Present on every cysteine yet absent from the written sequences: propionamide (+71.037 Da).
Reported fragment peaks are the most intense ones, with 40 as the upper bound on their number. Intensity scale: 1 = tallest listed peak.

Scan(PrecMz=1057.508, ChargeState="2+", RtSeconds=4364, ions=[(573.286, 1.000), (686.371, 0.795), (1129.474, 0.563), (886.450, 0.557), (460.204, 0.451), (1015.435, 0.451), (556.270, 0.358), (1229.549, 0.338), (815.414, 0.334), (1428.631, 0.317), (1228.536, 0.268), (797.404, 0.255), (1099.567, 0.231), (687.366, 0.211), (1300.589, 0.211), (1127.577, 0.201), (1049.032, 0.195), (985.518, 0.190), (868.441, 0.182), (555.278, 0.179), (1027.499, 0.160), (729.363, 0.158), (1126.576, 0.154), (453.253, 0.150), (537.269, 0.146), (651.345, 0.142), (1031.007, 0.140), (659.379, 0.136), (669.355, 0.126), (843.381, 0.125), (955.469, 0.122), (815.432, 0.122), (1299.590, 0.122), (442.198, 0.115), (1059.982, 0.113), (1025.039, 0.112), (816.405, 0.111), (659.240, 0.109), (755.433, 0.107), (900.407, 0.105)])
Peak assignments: 843.381 [y7] | 900.407 [y8 +G] | 1015.435 [y9 +N[Deamidated]] | 1129.474 [y10 +N] | 1228.536 [y11 +V] | 1299.590 [y12 +A] | 1428.631 [y13 +E] | 460.204 [b4] | 573.286 [b5 +L] | 686.371 [b6 +I] | 815.414 [b7 +E] | 886.450 [b8 +A] | 985.518 [b9 +V] | 1099.567 [b10 +N] | 442.198 [b4-H2O] | 555.278 [b5-H2O] | 797.404 [b7-H2O] | 868.441 [b8-H2O] | 1229.549 [y11+i]
Proposed sequence: TTEQLIEAVNN[Deamidated]GDFEAYAK (prob. 0.98)
PTMs: deamidation on N11
Chemical formula: C92H140N22O35
Theoretical neutral mass: 2112.9851 Da
Share of listed intensity explained: 67%
Bonds covered: 9 of 18
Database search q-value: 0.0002
Source protein: Calcium/calmodulin-dependent protein kinase type II subunit beta (CAMK2B, Q13554)
Location: 541-559
Taxon: Homo sapiens
Neutral mass: 2113.001 Da
Order not fixed by the main ion series: T1-Q4, D13-K19

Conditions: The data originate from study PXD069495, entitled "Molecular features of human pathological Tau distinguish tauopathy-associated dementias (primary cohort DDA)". organism=Homo sapiens. Experimental condition: material: cerebral cortex; clinical group: Alzheimer disease; extract: sarkosyl-insoluble fraction. Peptides were generated by digestion with trypsin. The peptides were measured on timsTOF Pro.